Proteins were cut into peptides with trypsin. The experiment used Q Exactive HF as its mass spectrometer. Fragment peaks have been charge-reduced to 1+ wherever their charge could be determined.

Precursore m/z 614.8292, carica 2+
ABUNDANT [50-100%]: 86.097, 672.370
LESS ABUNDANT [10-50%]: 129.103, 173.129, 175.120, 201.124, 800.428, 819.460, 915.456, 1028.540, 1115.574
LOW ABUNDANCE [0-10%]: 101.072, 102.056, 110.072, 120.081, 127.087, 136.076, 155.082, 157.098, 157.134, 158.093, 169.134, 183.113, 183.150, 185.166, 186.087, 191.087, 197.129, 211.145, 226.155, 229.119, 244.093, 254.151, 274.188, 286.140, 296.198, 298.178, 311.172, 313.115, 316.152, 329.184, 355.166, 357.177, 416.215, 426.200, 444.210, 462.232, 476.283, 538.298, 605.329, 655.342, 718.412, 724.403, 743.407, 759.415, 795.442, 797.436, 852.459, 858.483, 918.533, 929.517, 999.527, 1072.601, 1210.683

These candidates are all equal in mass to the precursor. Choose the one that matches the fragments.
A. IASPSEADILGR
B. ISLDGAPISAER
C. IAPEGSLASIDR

ISLDGAPISAER, option B.

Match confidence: 99%
Peak annotations: 175.120 (y1), 462.232 (y4), 672.370 (y6), 743.407 (y7), 800.428 (y8), 915.456 (y9), 1028.540 (y10), 1115.574 (y11), 201.124 (b2), 158.093 (y1-NH3), 655.342 (y6-NH3), 183.113 (b2-H2O), 296.198 (b3-H2O), 173.129 (a2), 183.150 (internal-PI-CO), 211.145 (internal-PI), 229.119 (internal-LD), 244.093 (internal-DGA), 286.140 (internal-LDG), 298.178 (internal-PIS), 316.152 (internal-SLD), 357.177 (internal-LDGA), 86.097 (L/I immonium), 102.056 (E immonium)